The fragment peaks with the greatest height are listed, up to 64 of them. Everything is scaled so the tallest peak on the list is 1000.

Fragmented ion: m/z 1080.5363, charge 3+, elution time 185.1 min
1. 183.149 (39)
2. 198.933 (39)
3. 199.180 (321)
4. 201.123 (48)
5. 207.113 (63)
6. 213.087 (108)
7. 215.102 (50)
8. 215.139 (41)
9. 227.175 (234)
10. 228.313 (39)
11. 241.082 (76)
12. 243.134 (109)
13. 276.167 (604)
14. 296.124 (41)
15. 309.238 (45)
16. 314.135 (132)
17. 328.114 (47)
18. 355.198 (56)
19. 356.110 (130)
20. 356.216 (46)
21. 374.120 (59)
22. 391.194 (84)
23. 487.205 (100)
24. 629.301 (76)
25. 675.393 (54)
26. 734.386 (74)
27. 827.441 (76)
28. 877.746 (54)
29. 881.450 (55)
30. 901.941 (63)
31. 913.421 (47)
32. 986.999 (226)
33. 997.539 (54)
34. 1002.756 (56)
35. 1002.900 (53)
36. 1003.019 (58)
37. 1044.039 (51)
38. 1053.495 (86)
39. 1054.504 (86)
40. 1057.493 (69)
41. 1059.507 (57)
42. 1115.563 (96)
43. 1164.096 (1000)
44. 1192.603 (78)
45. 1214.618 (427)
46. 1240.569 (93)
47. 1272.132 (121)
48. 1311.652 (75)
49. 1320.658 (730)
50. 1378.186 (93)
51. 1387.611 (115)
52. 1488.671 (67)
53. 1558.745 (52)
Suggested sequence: ILEEDPDTPGSLGIAISEAIEQAVERDDTR
Match probability: 0.90
PTMs: none; Calculated mass: 3238.5841 Da; Matched intensity: 73%; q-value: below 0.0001; Measured neutral mass: 3238.587 Da; Order not fixed by the main ion series: E4-D5, G10-L12, G13-I14, A15-D27, T29-R30
Peak identities:
1. 183.149 (39) = unassigned
2. 198.933 (39) = unassigned
3. 199.180 (321) = a2
4. 201.123 (48) = int SL
5. 207.113 (63) = unassigned
6. 213.087 (108) = int DP
7. 215.102 (50) = unassigned
8. 215.139 (41) = int LE-CO
9. 227.175 (234) = b2
10. 228.313 (39) = unassigned
11. 241.082 (76) = unassigned
12. 243.134 (109) = int LE
13. 276.167 (604) = y2
14. 296.124 (41) = int PDT-H2O
15. 309.238 (45) = unassigned
16. 314.135 (132) = int PDT
17. 328.114 (47) = int DPD
18. 355.198 (56) = int PGSL
19. 356.110 (130) = int EED-H2O
20. 356.216 (46) = b3
21. 374.120 (59) = int EED
22. 391.194 (84) = y3
23. 487.205 (100) = int LEED
24. 629.301 (76) = unassigned
25. 675.393 (54) = unassigned
26. 734.386 (74) = unassigned
27. 827.441 (76) = unassigned
28. 877.746 (54) = unassigned
29. 881.450 (55) = unassigned
30. 901.941 (63) = y16++
31. 913.421 (47) = b8
32. 986.999 (226) = y18++
33. 997.539 (54) = unassigned
34. 1002.756 (56) = unassigned
35. 1002.900 (53) = unassigned
36. 1003.019 (58) = unassigned
37. 1044.039 (51) = unassigned
38. 1053.495 (86) = unassigned
39. 1054.504 (86) = unassigned
40. 1057.493 (69) = unassigned
41. 1059.507 (57) = unassigned
42. 1115.563 (96) = y21++
43. 1164.096 (1000) = y22++
44. 1192.603 (78) = unassigned
45. 1214.618 (427) = y23++
46. 1240.569 (93) = unassigned
47. 1272.132 (121) = y24++
48. 1311.652 (75) = y25-H2O++
49. 1320.658 (730) = y25++
50. 1378.186 (93) = unassigned
51. 1387.611 (115) = unassigned
52. 1488.671 (67) = unassigned
53. 1558.745 (52) = unassigned
Another precursor seems to contribute: LRDVSYFGDADQFSFTGSADDDVVYQYR, charge 3, m/z 1079.49; its peaks: y4 629.301, b6 734.386, y6 827.441, b7 881.450, b9 1053.495, y8 1057.493, y12 1387.611

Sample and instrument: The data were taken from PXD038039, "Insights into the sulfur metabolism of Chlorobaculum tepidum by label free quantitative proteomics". Organism of origin: Chlorobaculum tepidum TLS. Conditions of this sample: material: whole cell lysate; time: 40 hours post incubation. Digestion was done with trypsin. How were the ions fragmented? By HCD.